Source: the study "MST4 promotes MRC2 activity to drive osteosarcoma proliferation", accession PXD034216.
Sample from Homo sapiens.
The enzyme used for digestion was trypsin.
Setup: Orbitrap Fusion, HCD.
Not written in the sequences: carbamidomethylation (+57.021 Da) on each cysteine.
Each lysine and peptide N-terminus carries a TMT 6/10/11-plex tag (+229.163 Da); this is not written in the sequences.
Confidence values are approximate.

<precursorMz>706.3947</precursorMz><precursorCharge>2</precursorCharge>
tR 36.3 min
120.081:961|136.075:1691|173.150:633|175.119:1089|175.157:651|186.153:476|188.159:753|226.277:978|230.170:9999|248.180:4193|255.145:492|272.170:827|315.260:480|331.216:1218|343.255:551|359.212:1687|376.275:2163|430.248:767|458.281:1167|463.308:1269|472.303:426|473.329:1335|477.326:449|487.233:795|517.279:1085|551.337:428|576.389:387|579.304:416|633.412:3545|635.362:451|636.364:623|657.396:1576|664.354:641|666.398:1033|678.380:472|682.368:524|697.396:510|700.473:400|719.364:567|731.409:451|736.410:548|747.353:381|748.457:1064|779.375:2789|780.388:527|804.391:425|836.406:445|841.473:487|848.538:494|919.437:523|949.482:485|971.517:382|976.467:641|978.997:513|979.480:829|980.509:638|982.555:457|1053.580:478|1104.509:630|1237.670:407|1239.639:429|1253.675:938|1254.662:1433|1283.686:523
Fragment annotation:
y1 376.275
y2 463.308
y3 576.389
y4 633.412
y7 982.555
y8 1053.580
b1 359.212
b2 430.248
b3 517.279
b4 664.354
b5 779.375
b6 836.406
b7 949.482
y5-NH3 731.409
a1 331.216
p-H2O^2 697.396
F immonium 120.081
cleaved tag 230.170
Putative IDs:
- EASFDGISK | 99%
Mods: only the fixed ones; Elemental formula: C57[13C]8H104N12[15N]2O20; Monoisotopic mass: 1410.7760 Da; Intensity explained: 45%; Cleavages seen: 8 of 8; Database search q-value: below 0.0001; Protein match: Xaa-Pro dipeptidase (PEPD, P12955)